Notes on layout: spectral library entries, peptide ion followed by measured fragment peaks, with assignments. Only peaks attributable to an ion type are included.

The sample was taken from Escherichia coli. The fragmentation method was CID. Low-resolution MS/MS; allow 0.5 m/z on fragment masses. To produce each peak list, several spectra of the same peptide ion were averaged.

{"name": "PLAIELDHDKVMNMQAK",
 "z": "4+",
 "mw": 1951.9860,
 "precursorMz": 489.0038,
 "mz": [210.70,281.80,395.10,477.20,524.00,581.80,591.20,592.10,601.20,619.50,659.00,715.00,722.00,723.00,770.90,780.10,836.60],
 "intensity": [107,56,39,194,96,1000,162,80,195,484,177,126,103,51,213,463,204],
 "ion": ["b2","b3","b4","y12^3 or y4","b5","y15^3","y5","y5 M+1","y10^2","y16^3","y11^2","y12^2","y6","y6 M+1","y13-H2O^2","y13^2","y14^2"]}
Probability correct: 99%

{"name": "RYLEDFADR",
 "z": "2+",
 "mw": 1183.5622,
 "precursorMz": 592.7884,
 "mz": [175.10,273.20,491.20,508.30,509.30,545.30,562.30,623.30,624.30,660.40,661.40,677.30,678.40,752.40,807.50,824.50,825.40,865.50,866.50,895.50,896.40,993.50,994.50,1010.50,1028.50,1029.50],
 "intensity": [67,25,42,932,215,76,160,107,28,217,64,1000,285,42,25,62,34,89,50,95,44,89,41,358,153,63],
 "ion": ["y1","y2-NH3","y4-NH3","y4","y4 M+1","b4-NH3","b4","y5","y5 M+1","b5-NH3","b5-NH3 M+1","b5","b5 M+1","y6","b6-NH3","b6","b6 M+1","y7","y7 M+1","b7","b7 M+1","b8-NH3","b8-NH3 M+1","b8","y8","y8 M+1"]}
Probability correct: 99%

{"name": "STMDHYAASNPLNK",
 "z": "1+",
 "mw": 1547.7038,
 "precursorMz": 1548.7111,
 "mz": [806.40,849.50,859.40,877.40,946.40,964.40,1078.50,1114.60,1157.40,1270.50,1360.70,1530.70],
 "intensity": [363,136,192,486,194,270,975,816,114,145,68,1000],
 "ion": ["b7","a8","b8-H2O","b8","b9-H2O","b9","b10","y10","b11-H2O","b12-H2O","y12","parent-H2O"]}
Probability correct: 99%

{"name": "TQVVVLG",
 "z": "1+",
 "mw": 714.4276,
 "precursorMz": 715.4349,
 "mz": [428.20,429.20,527.30,622.30,623.30,640.20],
 "intensity": [107,20,382,226,81,1000],
 "ion": ["b4","b4 M+1","b5","b6-H2O","b6-H2O M+1","b6"]}
Probability correct: 99%

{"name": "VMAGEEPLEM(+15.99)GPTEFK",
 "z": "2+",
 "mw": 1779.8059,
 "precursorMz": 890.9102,
 "mz": [294.30,470.30,524.20,582.70,599.30,617.20,618.20,678.30,679.40,740.40,767.00,776.00,809.40,825.40,936.30,954.20,956.40,957.30,1067.50,1103.50,1104.50,1146.40,1160.50,1161.50,1164.40,1165.40,1275.40,1293.50,1294.40,1422.50,1479.50,1480.60,1487.50,1488.60,1550.60,1551.50,1634.60],
 "intensity": [47,52,37,87,30,129,34,200,78,54,90,329,32,162,33,115,83,36,27,58,46,73,40,29,1000,597,51,225,136,26,39,43,79,36,55,54,28],
 "ion": ["y2","b5-H2O","y4","y10^2","b6-H2O","b6","b6 M+1","y6","y6 M+1","y13^2","y14-H2O^2","y14^2","b8-H2O","y7","y8-H2O","y8","b9","b9 M+1","y9","b10","b10 M+1","y10-H2O","b11","b11 M+1","y10","y10 M+1","y11-H2O","y11","y11 M+1","y12","y13","y13 M+1","b14","b14 M+1","y14","y14 M+1","b15"]}
Probability correct: 99%